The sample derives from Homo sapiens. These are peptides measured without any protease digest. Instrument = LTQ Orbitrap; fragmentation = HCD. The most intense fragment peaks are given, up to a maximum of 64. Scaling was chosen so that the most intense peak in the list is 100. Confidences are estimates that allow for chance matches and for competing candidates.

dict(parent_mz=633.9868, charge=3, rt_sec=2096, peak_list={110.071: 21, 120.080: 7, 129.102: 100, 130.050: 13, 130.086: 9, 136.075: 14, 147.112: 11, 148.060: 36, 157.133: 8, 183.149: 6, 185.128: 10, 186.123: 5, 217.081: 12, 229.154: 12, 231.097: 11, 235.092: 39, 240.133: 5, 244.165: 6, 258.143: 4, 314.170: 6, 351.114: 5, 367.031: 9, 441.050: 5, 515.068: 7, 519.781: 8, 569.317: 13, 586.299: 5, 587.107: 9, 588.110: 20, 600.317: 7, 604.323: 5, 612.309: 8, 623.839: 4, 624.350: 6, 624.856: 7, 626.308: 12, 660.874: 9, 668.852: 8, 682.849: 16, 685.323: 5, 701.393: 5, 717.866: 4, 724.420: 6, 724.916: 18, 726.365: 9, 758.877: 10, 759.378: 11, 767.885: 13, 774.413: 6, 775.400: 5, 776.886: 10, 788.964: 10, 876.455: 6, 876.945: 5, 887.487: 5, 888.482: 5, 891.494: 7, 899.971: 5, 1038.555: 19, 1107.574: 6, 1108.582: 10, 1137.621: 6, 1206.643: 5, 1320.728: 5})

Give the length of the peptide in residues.
17 residues.

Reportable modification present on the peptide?
No, nothing to report.

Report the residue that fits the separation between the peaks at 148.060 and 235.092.
The residue matching the gap of 87.032 is serine (S), residue mass 87.032.

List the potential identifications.
1. LAEYHAKATEHLSTLSE (confident, 99%)

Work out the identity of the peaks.
110.071 (H immonium), 130.050 (y1-H2O), 136.075 (Y immonium), 148.060 (y1), 157.133 (a2), 185.128 (b2), 217.081 (y2-H2O), 235.092 (y2), 314.170 (b3), 626.308 (b11++), 682.849 (b12++), 685.323 (b6), 726.365 (b13++), 767.885 (b14-H2O++), 776.886 (b14++), 876.945 (b16++)